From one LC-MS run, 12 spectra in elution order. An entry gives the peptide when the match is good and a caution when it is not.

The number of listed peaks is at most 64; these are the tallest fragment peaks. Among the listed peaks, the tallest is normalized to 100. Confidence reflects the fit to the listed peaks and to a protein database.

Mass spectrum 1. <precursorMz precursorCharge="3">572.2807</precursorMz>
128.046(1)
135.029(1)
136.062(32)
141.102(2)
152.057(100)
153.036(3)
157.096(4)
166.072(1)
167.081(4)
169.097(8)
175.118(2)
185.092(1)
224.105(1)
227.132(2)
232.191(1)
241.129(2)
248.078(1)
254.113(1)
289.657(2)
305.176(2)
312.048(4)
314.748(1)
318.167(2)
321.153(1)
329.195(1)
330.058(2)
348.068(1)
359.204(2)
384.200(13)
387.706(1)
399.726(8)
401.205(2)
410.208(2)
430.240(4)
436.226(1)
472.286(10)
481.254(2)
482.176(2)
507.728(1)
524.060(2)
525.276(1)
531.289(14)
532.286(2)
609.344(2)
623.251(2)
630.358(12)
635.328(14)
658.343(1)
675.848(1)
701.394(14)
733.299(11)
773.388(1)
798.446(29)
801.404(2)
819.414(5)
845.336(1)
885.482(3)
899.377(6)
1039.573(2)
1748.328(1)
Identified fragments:
175.118: y_1
329.195: y_3
430.240: y_4
531.289: y_5
630.358: y_6
701.394: y_7
798.446: y_8
399.726: y_8++
885.482: y_9
1039.573: y_11
482.176: b_4
733.299: b_7
507.728: b_10++
384.200: b_4-H3PO4
481.254: b_5-H3PO4
241.129: b_5-H3PO4++
289.657: b_6-H3PO4++
635.328: b_7-H3PO4
318.167: b_7-H3PO4++
819.414: b_9-H3PO4
899.377: b_9-H2O
410.208: b_9-H3PO4++
141.102: internal-PA-CO
157.096: internal-PS-CO
167.081: internal-PS-H2O
169.097: internal-PA
185.092: internal-PS
Best candidate: SRAS(ph)PPGPSPAVTTGPR (0.85) or S(ph)RASPPGPSPAVTTGPR (0.10)
Localization is not certain.

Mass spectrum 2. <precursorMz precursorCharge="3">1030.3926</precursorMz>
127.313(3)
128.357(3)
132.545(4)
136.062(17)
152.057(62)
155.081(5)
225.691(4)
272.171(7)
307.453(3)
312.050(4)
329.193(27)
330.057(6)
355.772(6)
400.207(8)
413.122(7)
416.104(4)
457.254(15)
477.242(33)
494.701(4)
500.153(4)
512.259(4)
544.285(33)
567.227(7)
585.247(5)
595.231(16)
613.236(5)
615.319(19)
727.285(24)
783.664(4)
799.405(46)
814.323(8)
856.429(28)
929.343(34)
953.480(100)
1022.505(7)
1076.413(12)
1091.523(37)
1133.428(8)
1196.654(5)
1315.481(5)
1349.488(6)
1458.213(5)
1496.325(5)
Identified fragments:
272.171: y_2
329.193: y_3
457.254: y_4
544.285: y_5
615.319: y_6
799.405: y_8
400.207: y_8++
856.429: y_9
953.480: y_10
477.242: y_10++
413.122: b_3
500.153: b_4
613.236: b_5
727.285: b_6
814.323: b_7
929.343: b_8
1076.413: b_9
1133.428: b_10
567.227: b_10++
1349.488: b_12
1022.505: y_11-H3PO4
595.231: b_5-H2O
585.247: a_5
155.081: internal-PG
Best candidate: HC(cam)DSINSDFGSESGGC(cam)GDSS(ph)PGPSASQGPR (0.85) or HC(cam)DSINSDFGSESGGC(cam)GDS(ph)SPGPSASQGPR (0.05)
Localization is not certain.

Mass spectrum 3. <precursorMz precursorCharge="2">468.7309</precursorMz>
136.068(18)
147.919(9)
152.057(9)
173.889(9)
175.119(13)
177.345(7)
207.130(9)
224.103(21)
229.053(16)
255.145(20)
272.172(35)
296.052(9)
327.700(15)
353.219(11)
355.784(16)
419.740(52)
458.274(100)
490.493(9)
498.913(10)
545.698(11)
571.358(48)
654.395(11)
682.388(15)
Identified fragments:
175.119: y_1
272.172: y_2
458.274: y_4
571.358: y_5
255.145: y_2-NH3
654.395: y_6-H2O
327.700: y_6-H2O++
419.740: precursor-H3PO4++
Best candidate: S(ph)PTLSVPR (0.65) or SPT(ph)LSVPR (0.35)
Localization is not certain.

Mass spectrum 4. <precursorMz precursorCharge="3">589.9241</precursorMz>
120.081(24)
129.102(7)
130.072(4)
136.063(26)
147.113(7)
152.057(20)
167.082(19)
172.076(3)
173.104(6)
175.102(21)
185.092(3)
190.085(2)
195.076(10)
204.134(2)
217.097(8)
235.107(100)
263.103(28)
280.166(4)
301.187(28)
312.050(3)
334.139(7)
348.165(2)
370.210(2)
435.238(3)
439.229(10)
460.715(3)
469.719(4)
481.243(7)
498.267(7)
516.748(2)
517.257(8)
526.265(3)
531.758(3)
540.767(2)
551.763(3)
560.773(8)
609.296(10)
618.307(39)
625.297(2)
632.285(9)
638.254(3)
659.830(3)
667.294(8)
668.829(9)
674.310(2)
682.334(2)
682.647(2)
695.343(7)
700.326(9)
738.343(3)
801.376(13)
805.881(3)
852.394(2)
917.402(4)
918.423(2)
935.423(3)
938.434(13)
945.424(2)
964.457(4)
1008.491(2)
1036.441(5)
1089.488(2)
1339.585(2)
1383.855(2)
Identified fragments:
147.113: y_1
204.134: y_2
301.187: y_3
667.294: y_12++
263.103: b_2
334.139: b_3
129.102: y_1-H2O
370.210: y_4-H3PO4
498.267: y_5-H3PO4
700.326: y_7-H3PO4
801.376: y_8-H3PO4
938.434: y_9-H3PO4
469.719: y_9-H3PO4++
526.265: y_10-H3PO4++
618.307: y_12-H3PO4++
668.829: y_13-H3PO4++
235.107: a_2
167.082: internal-PS-H2O
185.092: internal-PS
435.238: internal-PSLH
439.229: internal-SLHT
120.081: imm. F
Best candidate: DFATPSLHTSDQS(ph)PGK (0.95)

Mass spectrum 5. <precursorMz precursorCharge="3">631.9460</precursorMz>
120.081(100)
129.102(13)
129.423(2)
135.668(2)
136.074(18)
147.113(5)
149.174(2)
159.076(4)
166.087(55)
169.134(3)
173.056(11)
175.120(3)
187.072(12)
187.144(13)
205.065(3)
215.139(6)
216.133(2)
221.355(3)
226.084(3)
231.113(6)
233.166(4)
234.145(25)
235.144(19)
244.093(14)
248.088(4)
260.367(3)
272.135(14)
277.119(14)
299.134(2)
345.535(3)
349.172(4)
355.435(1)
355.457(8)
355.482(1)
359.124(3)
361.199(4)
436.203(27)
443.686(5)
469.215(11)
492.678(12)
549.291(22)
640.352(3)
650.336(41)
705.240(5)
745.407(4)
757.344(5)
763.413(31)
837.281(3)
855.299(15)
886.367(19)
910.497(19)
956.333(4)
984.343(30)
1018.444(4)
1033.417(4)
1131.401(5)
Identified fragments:
147.113: y_1
234.145: y_2
349.172: y_3
436.203: y_4
549.291: y_5
650.336: y_6
763.413: y_7
910.497: y_8
272.135: b_2
855.299: b_7
984.343: b_8
492.678: b_8++
1131.401: b_9
129.102: y_1-H2O
216.133: y_2-H2O
166.087: y_3-H2O++
745.407: y_7-H2O
469.215: b_4-H3PO4
837.281: b_7-H2O
886.367: b_8-H3PO4
443.686: b_8-H3PO4++
187.144: internal-LT-CO
215.139: internal-LT
226.084: internal-NE-H2O
244.093: internal-NE
277.119: internal-EF
120.081: imm. F
Best candidate: RDS(ph)QSSNEFLTISDSK (0.65) or RDSQS(ph)SNEFLTISDSK (0.20) or RDSQSS(ph)NEFLTISDSK (0.10)
Localization is not certain.

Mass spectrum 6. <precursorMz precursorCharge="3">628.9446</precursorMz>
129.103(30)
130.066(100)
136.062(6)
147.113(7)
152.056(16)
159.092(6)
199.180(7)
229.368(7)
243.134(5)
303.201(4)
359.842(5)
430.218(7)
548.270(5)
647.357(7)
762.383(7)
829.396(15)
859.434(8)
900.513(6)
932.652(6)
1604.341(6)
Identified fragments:
147.113: y_1
303.201: y_3
647.357: y_6
762.383: y_7
859.434: y_8
430.218: y_8++
129.103: y_1-H2O
159.092: imm. W
Best candidate: KQEAESWS(ph)PDAC(cam)LGVK (0.65) or KQEAES(ph)WSPDAC(cam)LGVK (0.25)
Localization is not certain.

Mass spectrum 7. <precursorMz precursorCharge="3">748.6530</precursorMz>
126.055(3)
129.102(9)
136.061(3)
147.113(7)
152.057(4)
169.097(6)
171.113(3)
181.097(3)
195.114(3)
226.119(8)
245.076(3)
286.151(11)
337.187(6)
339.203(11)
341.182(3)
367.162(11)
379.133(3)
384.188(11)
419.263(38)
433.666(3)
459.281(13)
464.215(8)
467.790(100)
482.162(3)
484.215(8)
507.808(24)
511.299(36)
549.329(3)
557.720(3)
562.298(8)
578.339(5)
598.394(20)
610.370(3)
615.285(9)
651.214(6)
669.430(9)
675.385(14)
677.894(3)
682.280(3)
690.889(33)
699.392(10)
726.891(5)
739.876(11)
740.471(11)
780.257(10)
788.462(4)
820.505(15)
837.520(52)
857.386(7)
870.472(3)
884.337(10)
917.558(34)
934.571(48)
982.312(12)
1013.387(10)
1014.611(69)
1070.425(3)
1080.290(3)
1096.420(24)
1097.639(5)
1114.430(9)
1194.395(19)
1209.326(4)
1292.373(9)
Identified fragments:
147.113: y_1
598.394: y_5
669.430: y_6
740.471: y_7
837.520: y_8
419.263: y_8++
934.571: y_9
467.790: y_9++
286.151: b_2
1080.290: b_8
1209.326: b_9
129.102: y_1-H2O
459.281: y_9-NH3++
739.876: y_14-NH3++
484.215: b_4-H3PO4
651.214: b_5-H3PO4
780.257: b_6-H3PO4
982.312: b_8-H3PO4
1292.373: b_10-H2O
169.097: internal-PA
195.114: internal-PP
226.119: internal-PQ
245.076: internal-DE
337.187: internal-PPAA
339.203: internal-PQL
562.298: internal-PPAAPQ
Best candidate: RES(ph)ES(ph)ESDETPPAAPQLIK (0.90) or RES(ph)ESES(ph)DETPPAAPQLIK (0.10)
Localization is not certain.

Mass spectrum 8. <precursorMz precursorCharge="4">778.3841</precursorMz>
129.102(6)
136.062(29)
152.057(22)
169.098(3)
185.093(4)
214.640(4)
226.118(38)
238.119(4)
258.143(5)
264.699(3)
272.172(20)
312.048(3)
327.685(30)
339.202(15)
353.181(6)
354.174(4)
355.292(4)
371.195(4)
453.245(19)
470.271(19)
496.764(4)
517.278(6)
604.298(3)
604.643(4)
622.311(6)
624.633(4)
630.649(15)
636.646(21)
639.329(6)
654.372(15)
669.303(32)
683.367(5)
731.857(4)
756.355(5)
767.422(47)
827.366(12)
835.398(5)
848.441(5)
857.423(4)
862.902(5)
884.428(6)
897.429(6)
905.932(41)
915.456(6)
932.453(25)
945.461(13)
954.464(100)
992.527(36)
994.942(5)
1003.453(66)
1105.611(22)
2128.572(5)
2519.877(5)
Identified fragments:
272.172: y_2
214.640: y_3++
654.372: y_5
327.685: y_5++
827.366: y_14++
862.902: y_15++
1003.453: y_18++
669.303: y_18+++
767.422: b_7
992.527: b_9
496.764: b_9++
1105.611: b_10
857.423: y_16-H3PO4++
905.932: y_17-H3PO4++
954.464: y_18-H3PO4++
994.942: y_18-NH3++
169.098: internal-AP
185.093: internal-PS
226.118: internal-PQ
339.202: internal-PQL
353.181: internal-PPSA
354.174: internal-PQGA
453.245: internal-PQGAV
Best candidate: KWPQGAVPQLPPSAPATSEMTTT(ph)PERPR (0.30) or KWPQGAVPQLPPSAPATS(ph)EMTTTPERPR (0.25) or KWPQGAVPQLPPSAPAT(ph)SEMTTTPERPR (0.15) or KWPQGAVPQLPPSAPATSEMT(ph)TTPERPR (0.10)
Localization is not certain.

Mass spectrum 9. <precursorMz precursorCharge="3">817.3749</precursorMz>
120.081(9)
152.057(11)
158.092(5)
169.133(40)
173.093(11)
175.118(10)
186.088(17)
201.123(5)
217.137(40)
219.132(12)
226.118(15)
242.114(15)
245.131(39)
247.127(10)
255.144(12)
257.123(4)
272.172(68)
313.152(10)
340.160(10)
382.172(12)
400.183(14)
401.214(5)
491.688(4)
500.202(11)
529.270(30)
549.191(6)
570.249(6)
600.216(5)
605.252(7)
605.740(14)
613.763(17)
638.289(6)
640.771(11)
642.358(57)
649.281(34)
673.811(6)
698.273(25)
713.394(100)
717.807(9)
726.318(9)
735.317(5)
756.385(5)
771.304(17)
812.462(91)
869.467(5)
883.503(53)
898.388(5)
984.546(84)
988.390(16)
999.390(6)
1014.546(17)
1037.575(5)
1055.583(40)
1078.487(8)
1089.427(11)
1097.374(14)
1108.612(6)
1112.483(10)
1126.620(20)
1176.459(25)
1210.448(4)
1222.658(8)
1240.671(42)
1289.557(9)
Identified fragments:
175.118: y_1
272.172: y_2
401.214: y_3
529.270: y_4
642.358: y_5
713.394: y_6
812.462: y_7
883.503: y_8
984.546: y_9
1055.583: y_10
1126.620: y_11
1240.671: y_12
1097.374: b_10
1210.448: b_11
158.092: y_1-NH3
255.144: y_2-NH3
1037.575: y_10-H2O
1108.612: y_11-H2O
1222.658: y_12-H2O
242.114: b_3-H2O
313.152: b_4-H2O
400.183: b_5-H3PO4
771.304: b_8-H3PO4
999.390: b_10-H3PO4
1112.483: b_11-H3PO4
173.093: internal-TA
186.088: internal-NA
257.123: internal-NAA
600.216: internal-PC(cam)NNN
Best candidate: ASTAS(ph)PC(cam)NNNINAATAVALQEPR (0.80) or AS(ph)TASPC(cam)NNNINAATAVALQEPR (0.10) or AST(ph)ASPC(cam)NNNINAATAVALQEPR (0.05)
Localization is not certain.

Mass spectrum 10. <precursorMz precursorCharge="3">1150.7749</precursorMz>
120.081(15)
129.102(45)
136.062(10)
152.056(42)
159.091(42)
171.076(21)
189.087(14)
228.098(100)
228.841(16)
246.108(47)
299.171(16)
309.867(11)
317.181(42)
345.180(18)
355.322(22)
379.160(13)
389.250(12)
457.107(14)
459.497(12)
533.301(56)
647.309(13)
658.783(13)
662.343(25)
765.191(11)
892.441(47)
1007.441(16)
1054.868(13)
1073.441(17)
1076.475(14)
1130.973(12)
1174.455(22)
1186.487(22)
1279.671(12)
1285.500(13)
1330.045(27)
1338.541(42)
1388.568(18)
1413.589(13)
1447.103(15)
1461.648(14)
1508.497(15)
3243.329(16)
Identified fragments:
389.250: y_3
533.301: y_5
662.343: y_6
892.441: y_8
1174.455: y_10
189.087: b_2
246.108: b_3
345.180: b_4
129.102: y_1-H2O
1076.475: y_10-H3PO4
1285.500: y_11-NH3
1461.648: y_13-H3PO4
171.076: b_2-H2O
228.098: b_3-H2O
317.181: a_4
120.081: imm. F
159.091: imm. W
Best candidate: STGVSFWTQDS(ph)DENEQEQQS(ph)DTEEGSNKK (0.35) or STGVSFWT(ph)QDSDENEQEQQS(ph)DTEEGSNKK (0.25) or STGVS(ph)FWTQDSDENEQEQQS(ph)DTEEGSNKK (0.20)
Localization is not certain.

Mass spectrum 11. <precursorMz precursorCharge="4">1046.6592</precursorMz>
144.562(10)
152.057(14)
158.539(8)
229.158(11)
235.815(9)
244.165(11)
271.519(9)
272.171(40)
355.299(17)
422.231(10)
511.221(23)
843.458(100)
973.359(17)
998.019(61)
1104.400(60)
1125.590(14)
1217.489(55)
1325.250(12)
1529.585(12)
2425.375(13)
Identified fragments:
843.458: y_8
422.231: y_8++
973.359: b_8
1104.400: b_9
1217.489: b_10
Best candidate: HFSEDNNEMIPMEC(cam)DSFC(cam)SDQNES(ph)EVEPSVNADLK (0.20) or HFSEDNNEMIPMEC(cam)DS(ph)FC(cam)SDQNESEVEPSVNADLK (0.20) or HFSEDNNEMIPMEC(cam)DSFC(cam)S(ph)DQNESEVEPSVNADLK (0.20)
Localization is not certain.

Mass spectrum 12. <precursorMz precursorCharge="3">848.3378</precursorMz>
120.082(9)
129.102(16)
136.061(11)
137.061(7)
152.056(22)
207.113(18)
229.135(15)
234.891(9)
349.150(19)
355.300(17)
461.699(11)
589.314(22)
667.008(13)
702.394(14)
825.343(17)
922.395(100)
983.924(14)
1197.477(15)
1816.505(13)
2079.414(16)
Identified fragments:
825.343: y_7
922.395: y_8
461.699: y_8++
1197.477: y_11
349.150: b_3
207.113: a_2
120.082: imm. F
Best candidate: SFNMPS(ph)LDKMDGSMPSEMESSR (0.50) or SFNMPSLDKMDGS(ph)MPSEMESSR (0.05)
Localization is not certain.

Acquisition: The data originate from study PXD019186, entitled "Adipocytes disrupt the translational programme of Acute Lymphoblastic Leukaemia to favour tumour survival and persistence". Sample origin: Homo sapiens. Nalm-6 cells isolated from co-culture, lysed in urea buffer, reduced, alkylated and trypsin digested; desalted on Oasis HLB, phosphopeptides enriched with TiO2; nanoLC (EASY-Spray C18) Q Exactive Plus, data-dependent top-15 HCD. Conditions of this sample: strain: Nalm-6; material: leukaemia cells isolated from co-culture; health: acute lymphoblastic leukaemia; medium: RPMI 1640 with 10% FBS; extract: phosphopeptides (TiO2 enrichment). The proteins had been digested by trypsin.